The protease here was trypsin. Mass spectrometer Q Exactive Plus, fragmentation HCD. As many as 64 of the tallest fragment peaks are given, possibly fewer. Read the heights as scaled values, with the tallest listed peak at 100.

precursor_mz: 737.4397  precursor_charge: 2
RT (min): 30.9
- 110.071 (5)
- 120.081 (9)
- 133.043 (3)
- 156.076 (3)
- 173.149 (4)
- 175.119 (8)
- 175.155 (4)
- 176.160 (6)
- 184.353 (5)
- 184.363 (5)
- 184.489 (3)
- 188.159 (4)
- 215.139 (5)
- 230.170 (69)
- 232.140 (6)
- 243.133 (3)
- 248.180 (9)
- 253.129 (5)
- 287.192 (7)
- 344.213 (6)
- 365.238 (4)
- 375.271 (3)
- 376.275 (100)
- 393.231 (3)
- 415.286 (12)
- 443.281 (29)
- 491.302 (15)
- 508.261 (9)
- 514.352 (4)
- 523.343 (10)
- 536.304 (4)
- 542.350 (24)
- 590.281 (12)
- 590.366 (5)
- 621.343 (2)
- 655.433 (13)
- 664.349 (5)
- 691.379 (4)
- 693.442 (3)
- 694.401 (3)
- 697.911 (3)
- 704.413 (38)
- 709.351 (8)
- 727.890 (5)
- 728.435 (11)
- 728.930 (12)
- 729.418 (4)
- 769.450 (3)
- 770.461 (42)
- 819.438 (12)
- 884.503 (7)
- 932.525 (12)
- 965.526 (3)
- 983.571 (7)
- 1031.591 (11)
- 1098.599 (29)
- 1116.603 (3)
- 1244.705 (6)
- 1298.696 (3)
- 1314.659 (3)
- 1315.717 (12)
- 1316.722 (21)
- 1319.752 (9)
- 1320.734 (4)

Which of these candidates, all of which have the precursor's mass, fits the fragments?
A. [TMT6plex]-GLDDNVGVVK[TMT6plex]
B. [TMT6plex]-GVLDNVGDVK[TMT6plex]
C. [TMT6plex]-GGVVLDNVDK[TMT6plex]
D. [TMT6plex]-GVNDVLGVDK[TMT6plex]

Answer: C

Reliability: high, 99%
Annotated peaks: cleaved tag = 230.170 | b1 = 287.192 | b2 = 344.213 | y1 = 376.275 | a3 = 415.286 | b3 = 443.281 | y2 = 491.302 | a4 = 514.352 | b4 = 542.350 | y3 = 590.366 | b5 = 655.433 | y4 = 704.413 | parent-H2O(2+) = 728.435 | parent-NH3(2+) = 728.930 | b6 = 770.461 | y5 = 819.438 | b7 = 884.503 | y6 = 932.525 | b8 = 983.571 | y7 = 1031.591 | b9 = 1098.599